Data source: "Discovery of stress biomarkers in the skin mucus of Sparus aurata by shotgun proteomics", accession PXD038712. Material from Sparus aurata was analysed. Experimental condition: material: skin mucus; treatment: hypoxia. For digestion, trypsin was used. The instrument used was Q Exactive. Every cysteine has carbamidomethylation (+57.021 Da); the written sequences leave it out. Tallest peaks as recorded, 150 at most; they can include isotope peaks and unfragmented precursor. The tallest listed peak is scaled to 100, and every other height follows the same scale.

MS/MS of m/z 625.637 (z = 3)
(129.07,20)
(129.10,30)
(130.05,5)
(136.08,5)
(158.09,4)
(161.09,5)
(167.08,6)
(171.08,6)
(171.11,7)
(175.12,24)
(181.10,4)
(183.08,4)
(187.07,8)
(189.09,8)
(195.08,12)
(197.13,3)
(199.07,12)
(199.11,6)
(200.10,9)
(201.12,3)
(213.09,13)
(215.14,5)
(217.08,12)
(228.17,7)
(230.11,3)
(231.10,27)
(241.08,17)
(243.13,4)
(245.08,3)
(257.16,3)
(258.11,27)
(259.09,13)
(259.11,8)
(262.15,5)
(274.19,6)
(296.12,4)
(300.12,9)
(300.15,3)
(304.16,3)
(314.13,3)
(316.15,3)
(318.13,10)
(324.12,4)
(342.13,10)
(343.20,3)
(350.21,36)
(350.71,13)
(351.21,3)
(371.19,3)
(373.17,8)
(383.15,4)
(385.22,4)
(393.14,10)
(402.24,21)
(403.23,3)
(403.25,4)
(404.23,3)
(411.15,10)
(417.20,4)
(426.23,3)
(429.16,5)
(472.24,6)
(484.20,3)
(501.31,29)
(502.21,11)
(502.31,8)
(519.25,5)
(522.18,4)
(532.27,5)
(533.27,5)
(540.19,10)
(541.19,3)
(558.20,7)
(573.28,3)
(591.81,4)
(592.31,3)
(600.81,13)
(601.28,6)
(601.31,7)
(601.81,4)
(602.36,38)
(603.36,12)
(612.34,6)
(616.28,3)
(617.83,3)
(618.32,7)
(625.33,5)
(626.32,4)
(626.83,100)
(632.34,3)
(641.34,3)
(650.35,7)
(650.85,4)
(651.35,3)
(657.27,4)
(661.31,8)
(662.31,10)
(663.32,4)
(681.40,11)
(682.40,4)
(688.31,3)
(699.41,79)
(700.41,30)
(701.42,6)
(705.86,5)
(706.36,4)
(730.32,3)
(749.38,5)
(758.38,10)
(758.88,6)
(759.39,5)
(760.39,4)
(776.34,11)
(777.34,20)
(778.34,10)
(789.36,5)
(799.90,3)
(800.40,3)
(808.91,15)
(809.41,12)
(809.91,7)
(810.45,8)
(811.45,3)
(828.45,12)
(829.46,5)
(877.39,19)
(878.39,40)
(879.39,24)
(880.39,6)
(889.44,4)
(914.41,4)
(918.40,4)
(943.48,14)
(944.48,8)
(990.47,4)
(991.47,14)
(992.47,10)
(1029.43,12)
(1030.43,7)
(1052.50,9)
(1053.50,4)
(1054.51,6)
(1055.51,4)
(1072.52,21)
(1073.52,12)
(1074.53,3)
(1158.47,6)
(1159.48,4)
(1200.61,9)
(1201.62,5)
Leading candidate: EETSEVKEDEPTVQVR
Assignment confidence: 0.99
Modified residues: none
Calculated monoisotopic mass: 1873.8905 Da
Matched intensity: 57%
Backbone bonds with an ion: 13 of 15
Observed mass: 1873.889 Da
Peak assignments: {"699.41": "y6", "602.36": "y5", "350.21": "y6++", "700.41": "y6 M+1", "501.31": "y4", "231.10": "a2", "175.12": "y1", "402.24": "y3", "1072.52": "y9", "241.08": "b2-H2O", "808.91": "y14++", "943.48": "y8", "259.09": "b2", "600.81": "y10++", "350.71": "y6++ M+1", "217.08": "internal SE", "809.41": "y14++ M+1", "1029.43": "b9-H2O", "1073.52": "y9 M+1", "828.45": "y7", "603.36": "y5 M+1", "199.07": "internal SE-H2O", "502.21": "internal KEDE", "681.40": "y6-H2O", "342.13": "b3-H2O", "318.13": "internal ETS", "758.38": "y13++", "1200.61": "y10", "300.12": "internal ETS-H2O", "189.09": "internal TS", "810.45": "y7-H2O", "944.48": "y8 M+1", "502.31": "y4 M+1", "373.17": "internal KED", "228.17": "internal VK", "558.20": "b5-H2O", "601.31": "y10++ M+1", "1030.43": "b9-H2O M+1", "650.35": "y11++", "171.11": "internal PT-CO", "809.91": "y14++ M+2", "171.08": "internal TS-H2O", "701.42": "y6 M+2", "1054.51": "y9-H2O", "758.88": "y13++ M+1", "274.19": "y2", "199.11": "internal PT", "1158.47": "b10-H2O", "705.86": "y12-H2O++", "829.46": "y7 M+1", "161.09": "internal TS-CO", "1201.62": "y10 M+1", "749.38": "y13-H2O++", "759.39": "y13++ M+2", "429.16": "b4-H2O", "591.81": "y10-H2O++", "650.85": "y11++ M+1", "682.40": "y6-H2O M+1", "657.27": "b6-H2O", "1055.51": "y9-H2O M+1", "1159.48": "b10-H2O M+1", "181.10": "internal PT-H2O", "914.41": "b8-H2O", "417.20": "internal TSEV", "385.22": "y3-NH3", "158.09": "y1-NH3", "403.25": "y3 M+1", "706.36": "y12-H2O++ M+1", "601.81": "y10++ M+2", "201.12": "internal TV", "245.08": "internal ED", "811.45": "y7-H2O M+1", "799.90": "y14-H2O++", "351.21": "y6++ M+2", "1074.53": "y9 M+2", "651.35": "y11++ M+2", "641.34": "y11-H2O++", "426.23": "internal PTVQ", "257.16": "y2-NH3", "316.15": "internal SEV", "800.40": "y14-H2O++ M+1", "592.31": "y10-H2O++ M+1"}
Probably co-isolated: AGELTDEEVER/2 at m/z 624.29, with b2 129.07, b3 258.11, y2 304.16, b4 371.19, y3 403.23, b5 472.24, y4 532.27, y5 661.31, y6 776.34, y7 877.39, y8 990.47